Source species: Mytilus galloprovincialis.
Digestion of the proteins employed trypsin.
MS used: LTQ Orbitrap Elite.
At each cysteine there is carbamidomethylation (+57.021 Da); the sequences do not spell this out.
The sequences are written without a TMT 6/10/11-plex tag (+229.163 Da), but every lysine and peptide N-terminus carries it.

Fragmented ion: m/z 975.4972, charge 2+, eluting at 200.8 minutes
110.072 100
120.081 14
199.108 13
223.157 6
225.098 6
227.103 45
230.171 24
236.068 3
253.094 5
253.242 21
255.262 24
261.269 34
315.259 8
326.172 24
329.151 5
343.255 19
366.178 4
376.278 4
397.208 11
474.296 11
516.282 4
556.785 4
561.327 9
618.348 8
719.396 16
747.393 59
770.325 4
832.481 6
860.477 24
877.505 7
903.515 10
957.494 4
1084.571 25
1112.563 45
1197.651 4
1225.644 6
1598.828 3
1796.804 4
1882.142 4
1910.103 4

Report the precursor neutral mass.
1948.980 Da [(m/z − 1.00728) × 2].

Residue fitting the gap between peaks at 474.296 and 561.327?
The spacing of 87.031 matches serine (S), whose residue mass is 87.032.

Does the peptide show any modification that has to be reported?
No, none to report.

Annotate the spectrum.
ion	m/z
y2 +FY	329.151
b1 +I	343.255
b2 +M	474.296
b3 +S	561.327
b4 +G	618.348
b5 +E	747.393
b6 +L	860.477
b8 +DH	1112.563
b8²⁺	556.785
b9 +L	1225.644
b7-H2O	957.494
a1	315.259
a5	719.396
a6	832.481
a8	1084.571
a9	1197.651
internal PE-CO	199.108
internal DH-CO	225.098
internal PE	227.103
internal DH	253.094
internal PEV	326.172
internal LDH	366.178
internal PEVA	397.208
imm H	110.072
imm F	120.081
intact tag	230.171

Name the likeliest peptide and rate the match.
IMSGELDHLPEVAFY (99%)

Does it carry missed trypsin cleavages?
No site was missed.

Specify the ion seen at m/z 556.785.
The signal at m/z 556.785 is annotated b8²⁺: the first 8 residues (IMSGELDH), charge 2+.

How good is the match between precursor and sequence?
m/z calculated: 975.4976. Resulting error: -0.5 ppm.

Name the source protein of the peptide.
ATP synthase subunit beta (MGAL_10B034457, A0A8B6H7T7), residues 520 to 534; it is shared, with other genes numbering 1.